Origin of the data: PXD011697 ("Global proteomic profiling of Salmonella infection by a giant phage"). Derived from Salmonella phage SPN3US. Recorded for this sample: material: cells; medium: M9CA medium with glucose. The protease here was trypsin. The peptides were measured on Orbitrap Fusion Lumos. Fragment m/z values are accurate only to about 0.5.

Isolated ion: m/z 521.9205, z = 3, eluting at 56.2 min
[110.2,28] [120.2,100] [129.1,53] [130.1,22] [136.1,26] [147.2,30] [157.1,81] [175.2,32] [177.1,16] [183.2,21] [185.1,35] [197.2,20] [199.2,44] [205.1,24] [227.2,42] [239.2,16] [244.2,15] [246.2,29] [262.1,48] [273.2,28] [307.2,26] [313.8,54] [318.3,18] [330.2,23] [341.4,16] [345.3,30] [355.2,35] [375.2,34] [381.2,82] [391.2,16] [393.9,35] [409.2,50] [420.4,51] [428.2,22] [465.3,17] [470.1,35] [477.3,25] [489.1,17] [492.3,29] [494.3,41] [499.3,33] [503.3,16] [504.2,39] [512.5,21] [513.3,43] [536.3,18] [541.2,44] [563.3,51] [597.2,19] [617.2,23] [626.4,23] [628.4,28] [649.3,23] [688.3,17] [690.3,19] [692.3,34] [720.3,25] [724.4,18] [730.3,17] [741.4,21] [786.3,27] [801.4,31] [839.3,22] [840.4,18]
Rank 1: AIPEQDAFEAM(ox)VAR (secure)
Chemical formula: C67H106N18O23S
Backbone bonds with an ion: 9 of 13
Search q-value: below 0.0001
Observed mass: 1562.740 Da
Assigned peaks: 120.2 imm F | 157.1 a2 or y1-H2O | 175.2 y1 | 185.1 b2 | 246.2 y2 | 345.3 y3 | 420.4 y7^2 | 492.3 y4 | 513.3 y9^2 | 563.3 y5 | 690.3 y12^2 | 692.3 y6 | 839.3 y7